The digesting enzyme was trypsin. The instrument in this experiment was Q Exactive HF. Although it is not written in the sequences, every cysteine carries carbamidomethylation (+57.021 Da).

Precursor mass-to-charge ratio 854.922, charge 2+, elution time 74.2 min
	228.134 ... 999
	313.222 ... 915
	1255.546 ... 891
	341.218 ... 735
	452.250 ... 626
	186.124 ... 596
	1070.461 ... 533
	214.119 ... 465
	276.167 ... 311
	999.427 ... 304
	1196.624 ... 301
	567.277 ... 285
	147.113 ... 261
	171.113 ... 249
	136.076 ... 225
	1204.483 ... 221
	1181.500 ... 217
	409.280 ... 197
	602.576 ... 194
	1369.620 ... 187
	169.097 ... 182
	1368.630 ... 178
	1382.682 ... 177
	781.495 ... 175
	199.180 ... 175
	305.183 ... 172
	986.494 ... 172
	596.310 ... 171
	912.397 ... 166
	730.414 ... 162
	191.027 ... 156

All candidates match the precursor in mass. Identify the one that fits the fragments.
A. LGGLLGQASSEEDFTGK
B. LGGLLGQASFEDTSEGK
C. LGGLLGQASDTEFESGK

Best fit: A

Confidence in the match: 0.99
Peak annotations: 228.134 (b3+), 313.222 (a4+), 1255.546 (y12+), 341.218 (b4+), 452.250 (y4+), 186.124 (y2-H2O+), 1070.461 (y10+), 999.427 (y9+), 567.277 (y5+), 147.113 (y1+), 171.113 (b2+), 1181.500 (y11-NH3+), 1368.630 (y13+), 305.183 (y3+), 912.397 (y8+)